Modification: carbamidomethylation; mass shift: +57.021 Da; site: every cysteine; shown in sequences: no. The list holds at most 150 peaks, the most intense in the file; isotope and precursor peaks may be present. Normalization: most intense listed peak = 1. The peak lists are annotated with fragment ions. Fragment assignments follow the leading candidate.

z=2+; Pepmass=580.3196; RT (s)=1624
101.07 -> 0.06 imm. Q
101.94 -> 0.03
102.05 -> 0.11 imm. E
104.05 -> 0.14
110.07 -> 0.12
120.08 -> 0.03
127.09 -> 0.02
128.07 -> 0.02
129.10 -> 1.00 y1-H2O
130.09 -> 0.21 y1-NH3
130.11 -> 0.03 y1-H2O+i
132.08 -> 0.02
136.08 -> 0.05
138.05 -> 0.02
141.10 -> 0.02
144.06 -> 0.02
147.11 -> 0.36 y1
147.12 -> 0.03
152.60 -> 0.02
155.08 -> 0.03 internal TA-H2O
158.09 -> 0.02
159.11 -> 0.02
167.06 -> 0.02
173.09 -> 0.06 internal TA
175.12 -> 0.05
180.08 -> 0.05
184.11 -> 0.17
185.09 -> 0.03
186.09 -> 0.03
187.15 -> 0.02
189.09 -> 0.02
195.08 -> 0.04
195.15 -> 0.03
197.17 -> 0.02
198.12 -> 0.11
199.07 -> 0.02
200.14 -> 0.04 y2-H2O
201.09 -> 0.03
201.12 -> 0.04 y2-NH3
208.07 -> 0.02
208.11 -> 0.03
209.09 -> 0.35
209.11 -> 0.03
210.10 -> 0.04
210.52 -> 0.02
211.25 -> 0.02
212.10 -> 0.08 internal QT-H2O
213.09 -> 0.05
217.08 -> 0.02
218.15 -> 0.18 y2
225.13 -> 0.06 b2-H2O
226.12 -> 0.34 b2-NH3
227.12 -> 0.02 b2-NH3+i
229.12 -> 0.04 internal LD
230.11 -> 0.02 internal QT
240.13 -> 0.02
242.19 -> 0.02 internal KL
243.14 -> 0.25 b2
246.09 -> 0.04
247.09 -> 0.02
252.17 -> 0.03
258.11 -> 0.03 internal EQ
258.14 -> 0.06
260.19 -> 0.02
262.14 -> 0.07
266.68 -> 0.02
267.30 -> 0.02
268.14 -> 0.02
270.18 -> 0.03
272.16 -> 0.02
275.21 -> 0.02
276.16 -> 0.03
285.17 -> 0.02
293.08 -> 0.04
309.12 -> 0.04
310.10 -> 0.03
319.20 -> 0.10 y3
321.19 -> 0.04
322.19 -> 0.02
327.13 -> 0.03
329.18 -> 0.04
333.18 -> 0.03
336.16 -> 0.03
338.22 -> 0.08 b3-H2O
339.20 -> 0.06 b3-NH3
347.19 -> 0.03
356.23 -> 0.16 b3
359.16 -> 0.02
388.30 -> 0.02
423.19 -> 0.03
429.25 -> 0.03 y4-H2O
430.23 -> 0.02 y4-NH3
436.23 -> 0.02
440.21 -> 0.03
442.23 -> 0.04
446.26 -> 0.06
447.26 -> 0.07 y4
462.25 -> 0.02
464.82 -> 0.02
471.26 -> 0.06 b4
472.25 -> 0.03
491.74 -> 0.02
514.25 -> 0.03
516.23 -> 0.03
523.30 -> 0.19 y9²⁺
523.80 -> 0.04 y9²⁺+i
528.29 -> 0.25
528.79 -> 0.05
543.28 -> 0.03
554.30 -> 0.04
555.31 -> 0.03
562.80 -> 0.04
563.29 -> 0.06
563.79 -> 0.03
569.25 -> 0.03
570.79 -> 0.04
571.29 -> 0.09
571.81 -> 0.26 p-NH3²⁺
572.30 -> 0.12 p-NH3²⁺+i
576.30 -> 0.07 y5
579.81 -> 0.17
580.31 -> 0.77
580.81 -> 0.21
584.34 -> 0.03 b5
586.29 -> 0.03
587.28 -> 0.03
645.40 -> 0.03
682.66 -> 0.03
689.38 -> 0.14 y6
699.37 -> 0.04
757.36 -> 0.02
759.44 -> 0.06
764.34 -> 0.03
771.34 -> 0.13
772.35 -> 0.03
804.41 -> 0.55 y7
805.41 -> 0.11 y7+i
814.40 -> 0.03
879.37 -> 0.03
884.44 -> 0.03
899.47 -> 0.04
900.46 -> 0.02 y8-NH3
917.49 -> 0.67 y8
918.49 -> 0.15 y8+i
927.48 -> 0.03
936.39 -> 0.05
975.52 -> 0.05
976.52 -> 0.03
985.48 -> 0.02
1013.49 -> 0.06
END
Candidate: NKLDLEQTAK - very strong, 99%
Calculated monoisotopic mass: 1158.6245 Da
Precursor error: +0.2 ppm
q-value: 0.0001
Measured neutral mass: 1158.625 Da

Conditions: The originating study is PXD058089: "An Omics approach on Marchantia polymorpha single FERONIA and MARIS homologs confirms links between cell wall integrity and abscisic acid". Sample from Marchantia polymorpha. Sample details: run type: fraction series; material: thallus with rhizoids; pooled conditions: Tak-1, Tak-2, Mpfer-1, Mpmri-1; extract: strong cation exchange fractionation; fraction: SCX fraction 7. The proteins were cleaved with trypsin. The measurements used Q Exactive Plus as the mass spectrometer and HCD for fragmentation.